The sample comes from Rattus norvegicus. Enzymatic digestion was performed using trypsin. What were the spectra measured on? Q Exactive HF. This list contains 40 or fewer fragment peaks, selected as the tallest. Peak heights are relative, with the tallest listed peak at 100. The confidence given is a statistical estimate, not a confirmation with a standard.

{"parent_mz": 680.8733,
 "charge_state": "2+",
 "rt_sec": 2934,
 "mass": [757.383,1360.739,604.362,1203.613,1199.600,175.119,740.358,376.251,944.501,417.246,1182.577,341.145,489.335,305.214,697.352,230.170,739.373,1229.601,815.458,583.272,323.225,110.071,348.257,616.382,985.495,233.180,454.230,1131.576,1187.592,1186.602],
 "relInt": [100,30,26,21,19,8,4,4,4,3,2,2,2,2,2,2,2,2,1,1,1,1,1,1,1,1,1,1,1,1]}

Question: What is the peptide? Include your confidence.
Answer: (+304.21)-ALDPGGELER
Probability: 99%
Next best: none

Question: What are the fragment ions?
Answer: 175.12 is y1+; 417.25 is y3+; 757.38 is y7+; 985.50 is y9+; 376.25 is b1+; 489.34 is b2+; 604.36 is b3+; 815.46 is b6+; 944.50 is b7+; 739.37 is y7-H2O+; 740.36 is y7-NH3+; 348.26 is a1+; 1360.74 is parent+; 341.15 is int(PGGE); 454.23 is int(PGGEL); 583.27 is int(PGGELE); 305.21 is intact tag

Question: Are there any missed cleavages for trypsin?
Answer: Zero.

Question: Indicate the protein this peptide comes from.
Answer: Vacuolar ATPase assembly protein VMA12 (Vma12, Q5BK13), residues 14 to 23 (other genes whose proteins hold it: 1).

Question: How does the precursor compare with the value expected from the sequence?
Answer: Taking 680.8732 as the calculated m/z, the error equals +0.1 ppm.

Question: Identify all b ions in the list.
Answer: b1, b2, b3, b6 and b7.